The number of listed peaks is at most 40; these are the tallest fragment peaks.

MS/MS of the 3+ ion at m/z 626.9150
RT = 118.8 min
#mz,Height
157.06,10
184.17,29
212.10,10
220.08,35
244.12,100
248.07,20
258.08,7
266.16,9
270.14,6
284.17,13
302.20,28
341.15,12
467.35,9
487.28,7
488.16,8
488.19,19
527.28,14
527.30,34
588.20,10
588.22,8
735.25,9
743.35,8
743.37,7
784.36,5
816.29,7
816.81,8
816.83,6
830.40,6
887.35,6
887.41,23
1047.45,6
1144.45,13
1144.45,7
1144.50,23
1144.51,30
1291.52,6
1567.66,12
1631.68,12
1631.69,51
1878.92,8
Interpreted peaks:
284.17	y2
743.35	y6
830.40	y7
887.41	y8
1047.45	y9
1144.50	y10
1291.52	y11
1631.68	y14
248.07	b2
588.20	b5
735.25	b6
266.16	y2-18
1567.66	y14-64
220.08	a2
341.15	int(PNE)
488.19	int(PNEM[Oxidation])
Top hit: C[Carbamidomethyl]SPNEM[Oxidation]PC[Carbamidomethyl]GSGEC[Carbamidomethyl]IHK
Confidence: 99%
Could also be: nothing close
Modified residues: carbamidomethylation on C1, oxidation on M6, carbamidomethylation on C8 and carbamidomethylation on C13; Calculated mass: 1877.7165 Da; Protein: Very low-density lipoprotein receptor isoform X1 (vldlr.L, A0A1L8HY46); Protein positions: 238-253; Organism: Xenopus laevis; Measured neutral mass: 1877.723 Da

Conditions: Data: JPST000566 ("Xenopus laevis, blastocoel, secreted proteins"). Taxonomy: Xenopus laevis. Cleavage enzyme: trypsin.